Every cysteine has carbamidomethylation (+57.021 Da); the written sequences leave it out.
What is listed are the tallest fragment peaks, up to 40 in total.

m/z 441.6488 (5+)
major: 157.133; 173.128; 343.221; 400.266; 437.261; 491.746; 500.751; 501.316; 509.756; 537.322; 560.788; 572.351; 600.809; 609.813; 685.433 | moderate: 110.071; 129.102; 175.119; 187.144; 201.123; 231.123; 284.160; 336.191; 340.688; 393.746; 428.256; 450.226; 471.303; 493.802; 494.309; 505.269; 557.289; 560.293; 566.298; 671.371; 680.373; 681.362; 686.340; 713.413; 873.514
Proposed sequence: KHSPQHTTTLSLSTLATPKR
Match probability: 0.99
PTMs: none; Formula: C95H162N30O30; Calculated monoisotopic mass: 2203.2073 Da; Mass error: +0.1 ppm; Backbone bonds with an ion: 10 of 19; Observed mass: 2203.208 Da; Order not fixed by the main ion series: K1-T9, P18-K19
Fragment annotation:
110.07  H immonium
173.13  internal LS-CO
175.12  y1
201.12  internal LS
343.22  y6^2
393.75  y7^2
400.27  y3
428.26  y8-H2O^2
437.26  y8^2
450.23  b8-H2O^2
493.80  y9^2
500.75  b9-H2O^2
501.32  y4
509.76  b9^2
537.32  y10^2
557.29  b10-H2O^2
560.29  b5-H2O
566.30  b10^2
572.35  y5
600.81  b11-H2O^2
609.81  b11^2
685.43  y6
873.51  y8

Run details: The sample was prepared from Homo sapiens. Protein cleavage by trypsin. The data were collected using HCD fragmentation.